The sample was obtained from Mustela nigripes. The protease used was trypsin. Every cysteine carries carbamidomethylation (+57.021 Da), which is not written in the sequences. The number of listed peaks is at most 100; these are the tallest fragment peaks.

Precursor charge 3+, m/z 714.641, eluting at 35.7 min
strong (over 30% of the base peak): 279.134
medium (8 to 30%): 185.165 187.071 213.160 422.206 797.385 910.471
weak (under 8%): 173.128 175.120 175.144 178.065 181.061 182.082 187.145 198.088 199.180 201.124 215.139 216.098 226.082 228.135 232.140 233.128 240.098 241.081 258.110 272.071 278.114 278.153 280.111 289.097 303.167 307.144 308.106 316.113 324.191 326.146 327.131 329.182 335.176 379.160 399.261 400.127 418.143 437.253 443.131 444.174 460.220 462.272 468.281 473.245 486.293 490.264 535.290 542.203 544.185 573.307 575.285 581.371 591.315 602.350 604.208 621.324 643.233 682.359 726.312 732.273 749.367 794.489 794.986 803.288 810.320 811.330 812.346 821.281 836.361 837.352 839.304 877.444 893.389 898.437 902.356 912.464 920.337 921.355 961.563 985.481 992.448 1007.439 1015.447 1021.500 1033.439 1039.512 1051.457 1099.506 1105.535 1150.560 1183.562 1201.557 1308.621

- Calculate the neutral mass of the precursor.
  It comes to 2140.901 Da, via (m/z − 1.00728) × 3.

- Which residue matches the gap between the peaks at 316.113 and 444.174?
  Subtraction gives 128.061, which matches the residue mass of glutamine (Q) (128.059).

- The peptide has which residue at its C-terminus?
  Residue: lysine (K).

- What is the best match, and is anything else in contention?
  * GEEQCQENQELDFISGMK, 99%

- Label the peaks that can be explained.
  187.071 (b2), 278.153 (y2), 316.113 (b3), 335.176 (y3), 422.206 (y4), 444.174 (b4), 535.290 (y5), 575.285 (y10-H2O 2+), 604.208 (b5), 682.359 (y6), 797.385 (y7), 910.471 (y8), 1021.500 (y9-H2O), 1039.512 (y9)

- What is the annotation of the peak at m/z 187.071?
  At m/z 187.071: b2, corresponding to the first 2 residues (GE), charge 1+.

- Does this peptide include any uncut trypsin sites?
  The peptide contains none.

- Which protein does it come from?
  A-kinase anchor protein 4 (AKAP4, A0A8U0MUB6, Mustela putorius), residues 664 to 681.

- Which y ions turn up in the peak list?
  y2, y3, y4, y5, y6, y7, y8 and y9.